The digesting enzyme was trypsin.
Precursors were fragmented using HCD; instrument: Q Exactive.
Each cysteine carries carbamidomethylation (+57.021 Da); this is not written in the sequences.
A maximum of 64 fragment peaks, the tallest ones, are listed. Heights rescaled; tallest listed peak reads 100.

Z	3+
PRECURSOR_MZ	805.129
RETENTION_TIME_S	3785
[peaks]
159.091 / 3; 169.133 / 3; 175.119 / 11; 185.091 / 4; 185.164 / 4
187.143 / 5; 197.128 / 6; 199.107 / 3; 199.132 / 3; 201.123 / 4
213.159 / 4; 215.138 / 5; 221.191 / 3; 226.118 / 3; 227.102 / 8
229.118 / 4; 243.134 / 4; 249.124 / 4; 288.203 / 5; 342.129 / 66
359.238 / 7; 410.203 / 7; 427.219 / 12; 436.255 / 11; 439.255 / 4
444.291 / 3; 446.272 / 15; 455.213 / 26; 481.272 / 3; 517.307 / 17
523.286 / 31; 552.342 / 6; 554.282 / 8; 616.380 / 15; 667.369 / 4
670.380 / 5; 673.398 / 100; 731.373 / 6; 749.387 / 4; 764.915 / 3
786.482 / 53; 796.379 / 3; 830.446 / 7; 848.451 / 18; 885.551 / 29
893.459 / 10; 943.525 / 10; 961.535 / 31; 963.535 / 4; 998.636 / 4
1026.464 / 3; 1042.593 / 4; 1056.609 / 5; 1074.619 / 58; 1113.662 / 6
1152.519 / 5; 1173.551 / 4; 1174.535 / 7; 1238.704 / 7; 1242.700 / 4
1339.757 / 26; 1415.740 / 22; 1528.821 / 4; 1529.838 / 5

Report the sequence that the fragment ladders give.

A neutral mass of 2412.365 Da follows from the precursor at m/z 805.129 with charge 3+.

y series read C-terminus first; origin at water plus a proton (19.018):
y1 175.119: +156.101 = R
y2 288.203: +113.084 = L/I
y3 359.238: +71.035 = A
y4 446.272: +87.034 = S
y5 517.307: +71.035 = A
y6 616.380: +99.073 = V
y7 673.398: +57.018 = G
y8 786.482: +113.084 = L/I
y9 885.551: +99.069 = V
y10 998.636: +113.085 = L/I
y11 1113.662: +115.026 = D
y12 1242.700: +129.038 = E
y13 1339.757: +97.057 = P
Final y -> MH+: 1073.62 = a gap, left open

b ions, from the N-terminus, starting at a proton (1.007):
b2 185.091: +184.084 = a mass that would fit P + S
b4 410.203: +225.112 = a mass that would fit P + Q
b5 523.286: +113.083 = L/I
b7 749.387: +226.101 = a mass that would fit E + P
b8 848.451: +99.064 = V
b9 961.535: +113.084 = L/I
b10 1074.619: +113.084 = L/I
b? 1415.740: +341.121 = a gap, left open
b? 1528.821: +113.081 = L/I

Putting the steps together: [184.084 Da][225.112 Da]L[226.101 Da]VLLPEDLVLGVASALR. This is not a full sequence. Each L may be isoleucine.

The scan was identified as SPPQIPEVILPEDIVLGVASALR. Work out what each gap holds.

Gap 184.084 -> SP (184.085)
Gap 225.112 -> PQ (225.111)
Gap 226.101 -> PE (226.095)
Peptide mass: 2412.363 Da (calculated).

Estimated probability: 0.99
Fragment annotation: y1+ +R at 175.119, y2+ +L at 288.203, y3+ +A at 359.238, y4+ +S at 446.272, y5+ +A at 517.307, y6+ +V at 616.380, y7+ +G at 673.398, y8+ +L at 786.482, y9+ +V at 885.551, y10+ +I at 998.636, y11+ +D at 1113.662, y12+ +E at 1242.700, y13+ +P at 1339.757, y13++ at 670.380, b2+ +SP at 185.091, b4+ +PQ at 410.203, b5+ +I at 523.286, b7+ +PE at 749.387, b8+ +V at 848.451, b9+ +I at 961.535, b10+ +L at 1074.619, b13+ +PED at 1415.740, b14+ +I at 1528.821, b7-H2O+ at 731.373, b8-H2O+ at 830.446, b9-H2O+ at 943.525, b10-H2O+ at 1056.609, internal VI-CO at 185.164, internal PE-CO at 199.107, internal EV-CO at 201.123, internal VI at 213.159, internal PQ at 226.118, internal PE at 227.102, internal EV at 229.118, internal PED at 342.129, internal PPQI at 436.255, internal IPEV at 439.255, internal LPED at 455.213, internal PEVIL at 552.342, internal PEDIV at 554.282, internal PEDIVL at 667.369